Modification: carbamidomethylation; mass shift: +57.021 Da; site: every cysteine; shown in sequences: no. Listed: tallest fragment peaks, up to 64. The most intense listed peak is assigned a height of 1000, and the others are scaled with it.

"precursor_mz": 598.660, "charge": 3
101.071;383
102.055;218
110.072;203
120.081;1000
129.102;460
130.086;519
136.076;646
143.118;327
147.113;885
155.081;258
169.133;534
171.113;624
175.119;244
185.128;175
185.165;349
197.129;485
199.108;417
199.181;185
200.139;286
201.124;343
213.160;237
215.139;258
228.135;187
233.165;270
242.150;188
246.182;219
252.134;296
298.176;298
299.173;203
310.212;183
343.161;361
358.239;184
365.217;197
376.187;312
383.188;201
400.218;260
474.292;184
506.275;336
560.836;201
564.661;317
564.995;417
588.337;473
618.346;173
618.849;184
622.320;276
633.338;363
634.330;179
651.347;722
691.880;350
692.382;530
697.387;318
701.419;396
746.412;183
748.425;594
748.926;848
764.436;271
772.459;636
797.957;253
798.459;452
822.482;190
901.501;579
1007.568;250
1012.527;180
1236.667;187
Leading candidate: QAVTPPGLQEAINDLVK as its M+1 isotope
ID confidence: 0.75
Alternatives: QAVTPPGLQ(deam)EAINDLVK, 0.15
The 1 Da shift has two readings: isotope or deamidation.
Precursor neutral mass: 1792.958 Da (M+1 peak)
Assignments for the first candidate: 147.113 -> y1+ +K, 246.182 -> y2+ +V, 474.292 -> y4+ +DL, 588.337 -> y5+ +N, 701.419 -> y6+ +I, 772.459 -> y7+ +A, 901.501 -> y8+ +E, 697.387 -> y13++, 299.173 -> b3+ +QAV, 400.218 -> b4+ +T, 651.347 -> b7+ +PPG, 764.436 -> b8+ +L, 129.102 -> y1-H2O+, 130.086 -> y1-NH3+, 1012.527 -> y9-NH3+, 506.275 -> y9-H2O++, 633.338 -> b7-H2O+, 746.412 -> b8-H2O+, 101.071 -> a1+, 252.134 -> internal PPG, 298.176 -> internal VTP, 343.161 -> internal IND, 365.217 -> internal PPGL, 622.320 -> internal PPGLQE, 102.055 -> immonium E

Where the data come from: Sample source (organism): Homo sapiens. Recorded for this sample: material: prostate tissue, formalin-fixed paraffin-embedded; method: Super-SILAC spike-in standard, SAX fractionation, Q Exactive; extract: whole cell protein extract, FASP digest. enzyme=trypsin. Fragmentation by HCD.